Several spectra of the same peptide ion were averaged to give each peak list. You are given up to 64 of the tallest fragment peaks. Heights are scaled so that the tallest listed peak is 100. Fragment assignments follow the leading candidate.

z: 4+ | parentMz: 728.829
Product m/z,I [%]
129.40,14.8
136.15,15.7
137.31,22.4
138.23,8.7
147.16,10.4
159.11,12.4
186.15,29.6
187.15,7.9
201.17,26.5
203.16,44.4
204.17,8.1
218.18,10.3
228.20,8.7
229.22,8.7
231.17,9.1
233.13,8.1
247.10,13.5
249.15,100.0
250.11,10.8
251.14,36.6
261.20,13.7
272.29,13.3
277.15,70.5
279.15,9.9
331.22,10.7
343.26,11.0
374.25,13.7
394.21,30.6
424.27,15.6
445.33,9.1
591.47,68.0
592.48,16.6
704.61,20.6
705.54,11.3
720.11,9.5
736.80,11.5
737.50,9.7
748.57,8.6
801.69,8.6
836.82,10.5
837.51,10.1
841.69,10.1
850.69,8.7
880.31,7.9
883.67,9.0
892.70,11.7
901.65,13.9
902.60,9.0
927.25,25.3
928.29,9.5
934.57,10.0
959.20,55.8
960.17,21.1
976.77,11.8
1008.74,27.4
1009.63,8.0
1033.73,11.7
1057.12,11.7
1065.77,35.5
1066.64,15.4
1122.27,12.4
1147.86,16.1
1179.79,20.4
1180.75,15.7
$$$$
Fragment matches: y1 +K (147.16), y2 +A (218.18), y3 +L (331.22), y5 +PY (591.47), y6 +L (704.61), y7 +H (841.69), y12^2+ (736.80), y13^2+ +E (801.69), y15^2+ +EA (901.65), y16^2+ +D (959.20), y17^2+ +V (1008.74), y18^2+ +N (1065.77), y19^2+ +L (1122.27), y19^3+ (748.57), y20^2+ +D (1179.79), b2 +FE (277.15), b3 +F (424.27), y2-NH3 (201.17), b7-NH3 (880.31), a2 (249.15), immonium Y (136.15), y5 M+1 (592.48), y6 M+1 (705.54)
Top candidate: FEFMDLNVDEAEHSM[Oxidation]EMHLPYLAK - about even / FEFMDLNVDEAEHSMEM[Oxidation]HLPYLAK - about even

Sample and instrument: Biological source: Zea mays. Which fragmentation method? HCD. Fragments were measured at unit resolution, so match them within 0.5 m/z.